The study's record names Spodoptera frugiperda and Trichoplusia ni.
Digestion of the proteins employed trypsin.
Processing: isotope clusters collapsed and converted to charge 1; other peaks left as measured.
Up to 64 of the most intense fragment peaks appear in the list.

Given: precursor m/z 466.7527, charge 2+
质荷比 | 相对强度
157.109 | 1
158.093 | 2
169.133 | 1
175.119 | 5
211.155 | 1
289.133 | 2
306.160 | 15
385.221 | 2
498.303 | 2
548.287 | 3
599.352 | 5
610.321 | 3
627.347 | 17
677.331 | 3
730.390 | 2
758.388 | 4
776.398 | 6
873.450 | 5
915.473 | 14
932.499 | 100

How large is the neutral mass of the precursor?
It is 931.491 Da, since (m/z − 1.00728) × 2 gives that value.

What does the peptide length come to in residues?
Its length is 7 residues.

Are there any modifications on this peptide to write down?
The answer is no.

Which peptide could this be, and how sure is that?
RVELEMR [99%]

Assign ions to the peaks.
157.109 y1-H2O, 158.093 y1-NH3, 175.119 y1, 289.133 y2-NH3, 306.160 y2, 385.221 b3, 498.303 b4, 548.287 y4, 599.352 a5, 610.321 b5-NH3, 627.347 b5, 677.331 y5, 730.390 a6, 758.388 b6, 776.398 y6, 932.499 p

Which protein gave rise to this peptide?
Small ribosomal subunit protein uS10m (LOC118270429, A0A2H1W2V4, Spodoptera frugiperda), residues 56 to 62; the same sequence is also encoded elsewhere (other genes: 2).